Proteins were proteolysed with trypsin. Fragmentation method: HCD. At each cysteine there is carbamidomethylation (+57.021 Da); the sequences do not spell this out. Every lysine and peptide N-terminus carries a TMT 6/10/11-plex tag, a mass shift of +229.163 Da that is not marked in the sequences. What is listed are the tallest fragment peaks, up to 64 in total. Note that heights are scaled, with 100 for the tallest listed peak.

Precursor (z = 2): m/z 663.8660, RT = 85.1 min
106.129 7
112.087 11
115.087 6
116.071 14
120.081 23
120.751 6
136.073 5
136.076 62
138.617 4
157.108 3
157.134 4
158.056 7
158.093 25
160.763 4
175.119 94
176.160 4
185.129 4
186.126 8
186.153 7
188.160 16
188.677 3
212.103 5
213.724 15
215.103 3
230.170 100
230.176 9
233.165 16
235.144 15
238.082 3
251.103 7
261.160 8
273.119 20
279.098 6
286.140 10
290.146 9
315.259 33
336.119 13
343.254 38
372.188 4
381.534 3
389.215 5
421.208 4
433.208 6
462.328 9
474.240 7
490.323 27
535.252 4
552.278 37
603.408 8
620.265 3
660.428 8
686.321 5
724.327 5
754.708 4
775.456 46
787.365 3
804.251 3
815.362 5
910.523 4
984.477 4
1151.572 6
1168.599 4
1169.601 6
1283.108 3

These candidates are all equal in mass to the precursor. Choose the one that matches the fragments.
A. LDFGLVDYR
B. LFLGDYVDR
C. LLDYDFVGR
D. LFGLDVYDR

Option B. In terms of matched b and y ions, the counts are 5 for A, 11 for B, 3 for C and 8 for D.

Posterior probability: 99%
Fragment annotation:
immonium R-NH3: 112.087
immonium F: 120.081
immonium Y: 136.076
y1-H2O: 157.108
y1-NH3: 158.093
y1: 175.119
int VD: 215.103
whole tag: 230.170
int FL-CO: 233.165
int DY-CO: 251.103
int FL: 261.160
y2-NH3: 273.119
int DY: 279.098
int LGD: 286.140
y2: 290.146
a1: 315.259
int GDY: 336.119
b1: 343.254
y3-NH3: 372.188
y3: 389.215
int FLGD: 433.208
a2: 462.328
b2: 490.323
y4-NH3: 535.252
y4: 552.278
b3: 603.408
b4: 660.428
y6: 724.327
b5: 775.456
y8: 984.477